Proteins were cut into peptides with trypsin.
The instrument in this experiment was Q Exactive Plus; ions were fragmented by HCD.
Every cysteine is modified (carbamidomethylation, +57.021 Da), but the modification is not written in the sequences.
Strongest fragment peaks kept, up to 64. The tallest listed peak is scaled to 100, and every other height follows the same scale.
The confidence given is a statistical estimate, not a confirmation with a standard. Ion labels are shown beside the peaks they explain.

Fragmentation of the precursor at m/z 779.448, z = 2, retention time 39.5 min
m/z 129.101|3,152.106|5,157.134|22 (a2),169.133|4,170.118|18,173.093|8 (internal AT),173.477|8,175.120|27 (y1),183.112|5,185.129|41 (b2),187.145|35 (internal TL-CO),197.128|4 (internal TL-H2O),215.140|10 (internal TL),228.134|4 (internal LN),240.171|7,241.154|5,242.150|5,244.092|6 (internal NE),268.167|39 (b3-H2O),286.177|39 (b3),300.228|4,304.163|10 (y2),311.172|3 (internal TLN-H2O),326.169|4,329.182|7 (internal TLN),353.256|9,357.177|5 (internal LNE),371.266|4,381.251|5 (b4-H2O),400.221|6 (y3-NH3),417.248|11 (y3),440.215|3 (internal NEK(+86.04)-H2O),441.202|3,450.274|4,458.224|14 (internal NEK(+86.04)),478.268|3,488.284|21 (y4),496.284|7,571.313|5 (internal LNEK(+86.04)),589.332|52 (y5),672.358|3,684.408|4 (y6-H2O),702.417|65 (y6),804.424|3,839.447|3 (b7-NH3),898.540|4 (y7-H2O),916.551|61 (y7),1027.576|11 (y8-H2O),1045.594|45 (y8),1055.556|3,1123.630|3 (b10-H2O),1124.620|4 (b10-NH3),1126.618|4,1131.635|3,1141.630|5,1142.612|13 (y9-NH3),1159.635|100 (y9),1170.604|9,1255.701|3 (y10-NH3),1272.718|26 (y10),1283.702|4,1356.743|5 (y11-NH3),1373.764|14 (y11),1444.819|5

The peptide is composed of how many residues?
13 residues in total.

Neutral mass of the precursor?
A neutral mass of 1556.881 Da follows from (m/z − 1.00728) × 2.

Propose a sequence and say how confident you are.
LATLNEK(+86.04)LTALER
Probability correct: 90%

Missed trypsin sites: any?
Zero missed sites.

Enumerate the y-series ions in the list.
y1, y2, y3, y4, y5, y6, y7, y8, y9, y10 and y11.

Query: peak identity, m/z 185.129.
The peak at m/z 185.129 belongs to b2, i.e. the first 2 residues (LA), charge 1+.